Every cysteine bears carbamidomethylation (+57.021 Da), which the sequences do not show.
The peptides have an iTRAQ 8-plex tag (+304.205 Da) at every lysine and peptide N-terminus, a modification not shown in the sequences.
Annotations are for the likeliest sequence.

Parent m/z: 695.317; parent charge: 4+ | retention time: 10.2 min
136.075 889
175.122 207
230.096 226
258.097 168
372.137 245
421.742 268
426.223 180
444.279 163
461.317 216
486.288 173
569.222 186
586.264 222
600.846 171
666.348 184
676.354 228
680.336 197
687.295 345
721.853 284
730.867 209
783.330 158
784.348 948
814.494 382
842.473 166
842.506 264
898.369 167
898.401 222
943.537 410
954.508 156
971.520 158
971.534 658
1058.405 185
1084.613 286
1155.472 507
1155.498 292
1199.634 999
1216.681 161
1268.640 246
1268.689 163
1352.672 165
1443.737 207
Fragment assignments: 136.08 immonium Y; 175.12 y1+; 426.22 y3+; 461.32 b1+; 569.22 y4-NH3+; 680.34 b8++; 687.30 y5+; 721.85 b9-H2O++; 730.87 b9++; 784.35 y6+; 814.49 a4+; 842.51 b4+; 898.40 y7+; 943.54 a5+; 954.51 b5-NH3+; 971.53 b5+; 1058.41 y8+; 1084.61 b6+; 1155.47 y9+; 1199.63 b7+
Call: RPFHEIDCTYPCNPTCHNR [0.99]
Modifications: only the fixed ones | Theoretical neutral mass: 2777.2528 Da | Explained intensity: 66% | Bond coverage: 14 of 18 | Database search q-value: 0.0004 | Precursor neutral mass: 2777.239 Da

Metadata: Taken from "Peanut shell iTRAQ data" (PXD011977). The sample was sourced from Arachis hypogaea. Sample conditions: run type: fraction series; material: shell; extract: high-pH reversed-phase peptide fraction; itraq channels: mixed treatment conditions. Proteins were cut into peptides with trypsin. Recorded on TripleTOF 5600.